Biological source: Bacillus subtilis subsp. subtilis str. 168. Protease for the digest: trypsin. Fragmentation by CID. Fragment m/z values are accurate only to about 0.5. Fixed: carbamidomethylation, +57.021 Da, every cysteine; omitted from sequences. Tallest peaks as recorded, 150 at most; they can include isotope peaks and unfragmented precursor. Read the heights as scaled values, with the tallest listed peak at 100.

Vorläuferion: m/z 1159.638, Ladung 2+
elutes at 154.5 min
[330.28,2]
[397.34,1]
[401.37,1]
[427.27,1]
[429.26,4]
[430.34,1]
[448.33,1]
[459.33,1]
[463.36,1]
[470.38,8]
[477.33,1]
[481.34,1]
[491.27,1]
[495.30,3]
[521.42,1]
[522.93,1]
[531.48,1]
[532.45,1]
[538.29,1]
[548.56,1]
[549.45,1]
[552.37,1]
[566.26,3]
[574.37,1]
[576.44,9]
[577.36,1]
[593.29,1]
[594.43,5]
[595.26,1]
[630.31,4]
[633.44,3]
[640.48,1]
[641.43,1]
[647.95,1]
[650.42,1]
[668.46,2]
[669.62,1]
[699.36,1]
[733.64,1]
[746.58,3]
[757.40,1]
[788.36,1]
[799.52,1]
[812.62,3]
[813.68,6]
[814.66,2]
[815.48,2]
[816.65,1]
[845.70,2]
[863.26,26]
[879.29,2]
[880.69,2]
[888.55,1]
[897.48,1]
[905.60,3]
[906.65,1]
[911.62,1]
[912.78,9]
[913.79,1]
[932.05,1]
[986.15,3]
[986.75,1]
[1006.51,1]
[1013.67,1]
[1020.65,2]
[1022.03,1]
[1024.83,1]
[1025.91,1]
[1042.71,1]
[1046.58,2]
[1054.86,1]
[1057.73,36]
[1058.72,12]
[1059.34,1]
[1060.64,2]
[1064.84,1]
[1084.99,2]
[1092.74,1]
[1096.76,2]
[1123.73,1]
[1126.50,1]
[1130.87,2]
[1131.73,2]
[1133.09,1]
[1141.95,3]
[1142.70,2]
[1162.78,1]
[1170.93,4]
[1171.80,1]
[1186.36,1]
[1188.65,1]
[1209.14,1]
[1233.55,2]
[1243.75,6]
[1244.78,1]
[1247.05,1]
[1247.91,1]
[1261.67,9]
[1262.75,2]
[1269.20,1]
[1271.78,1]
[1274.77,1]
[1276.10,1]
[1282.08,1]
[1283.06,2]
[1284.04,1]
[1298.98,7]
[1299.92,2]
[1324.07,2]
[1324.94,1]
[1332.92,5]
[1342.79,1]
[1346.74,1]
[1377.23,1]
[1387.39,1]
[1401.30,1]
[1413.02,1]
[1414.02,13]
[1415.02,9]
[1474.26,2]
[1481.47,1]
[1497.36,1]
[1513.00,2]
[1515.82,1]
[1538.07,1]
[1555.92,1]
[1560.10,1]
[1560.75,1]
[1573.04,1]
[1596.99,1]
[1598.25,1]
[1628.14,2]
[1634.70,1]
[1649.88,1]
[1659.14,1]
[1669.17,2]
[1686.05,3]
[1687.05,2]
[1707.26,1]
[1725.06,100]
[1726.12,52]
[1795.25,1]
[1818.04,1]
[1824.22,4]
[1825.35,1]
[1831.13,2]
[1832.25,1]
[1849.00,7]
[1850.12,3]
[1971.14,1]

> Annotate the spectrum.
  470.38 y4
  495.30 b4
  576.44 b5-H2O
  577.36 b5-H2O isotope
  594.43 b5
  595.26 b5 isotope
  633.44 y5
  746.58 y6
  845.70 y7
  863.26 y15++
  905.60 b8
  906.65 b8 isotope
  912.78 y16++
  986.15 y17++
  1057.73 y9
  1058.72 y9 isotope
  1131.73 b10-NH3
  1170.93 y10
  1171.80 y10 isotope
  1243.75 b11-H2O
  1261.67 b11
  1262.75 b11 isotope
  1298.98 y11
  1299.92 y11 isotope
  1414.02 y12
  1415.02 y12 isotope
  1513.00 y13
  1686.05 b15
  1687.05 b15 isotope
  1725.06 y15
  1726.12 y15 isotope
  1824.22 y16
  1825.35 y16 isotope
  1849.00 b16
  1850.12 b16 isotope

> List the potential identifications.
1. FSIFVPDVDQLPDVLYPLLK, probability 99%

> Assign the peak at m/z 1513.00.
Peak at m/z 1513.00, assigned y13: the last 13 residues (VDQLPDVLYPLLK), charge 1+.

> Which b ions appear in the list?
b4, b5, b8, b11, b15 and b16.

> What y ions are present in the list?
y4, y5, y6, y7, y9, y10, y11, y12, y13, y15, y16 and y17.

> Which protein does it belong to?
Uncharacterized protein YojO (yojO, O31849), residues 611 to 630.